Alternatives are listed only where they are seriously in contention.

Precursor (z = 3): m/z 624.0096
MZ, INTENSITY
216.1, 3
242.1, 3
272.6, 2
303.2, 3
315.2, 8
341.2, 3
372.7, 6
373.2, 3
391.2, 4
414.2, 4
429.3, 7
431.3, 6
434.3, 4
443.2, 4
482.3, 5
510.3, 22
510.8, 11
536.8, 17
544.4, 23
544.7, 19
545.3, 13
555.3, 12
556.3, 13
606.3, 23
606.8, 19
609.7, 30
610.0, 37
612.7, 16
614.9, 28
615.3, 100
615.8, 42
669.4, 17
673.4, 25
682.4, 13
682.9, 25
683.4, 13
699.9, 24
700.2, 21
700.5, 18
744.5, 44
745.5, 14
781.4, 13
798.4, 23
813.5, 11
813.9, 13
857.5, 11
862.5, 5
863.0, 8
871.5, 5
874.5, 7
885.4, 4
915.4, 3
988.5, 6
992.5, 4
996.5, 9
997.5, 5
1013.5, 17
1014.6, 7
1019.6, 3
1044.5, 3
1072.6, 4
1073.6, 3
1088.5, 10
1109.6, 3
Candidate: (+43.01)-RLENLESQIAELQRK (prob. 75%)
Precursor neutral mass: 1869.007 Da
Fragment annotation: y2 at 303.2; y3 at 431.3; y4 at 544.4; y5 at 673.4; y6 at 744.5; y6^2 at 372.7; y7 at 857.5; y7^2 at 429.3; y9 at 1072.6; y9^2 at 536.8; b4 at 556.3; b5 at 669.4; b6 at 798.4; b7 at 885.4; b7^2 at 443.2; b8 at 1013.5; b14^2 at 862.5; b6-17 at 781.4; b7-18^2 at 434.3; b8-17 at 996.5; b9-17 at 1109.6; y6 iso1 at 745.5; b8-17 iso1 at 997.5; b8 iso1 at 1014.6; y9 iso1 at 1073.6

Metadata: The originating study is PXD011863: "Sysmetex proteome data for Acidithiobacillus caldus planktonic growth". The sample originates from Acidithiobacillus caldus. Part of a biomining project studying planktonic and mineral-attached (biofilm) cells of acidophilic bacteria during chalcopyrite bioleaching, alone or in combinations and inoculation orders. This dataset holds proteomes of planktonic Acidithiobacillus caldus cells. Sample conditions: material: planktonic cells. Protein cleavage by trypsin. Instrument: LTQ Orbitrap Elite. MS2 resolution: low (0.5 m/z tolerance).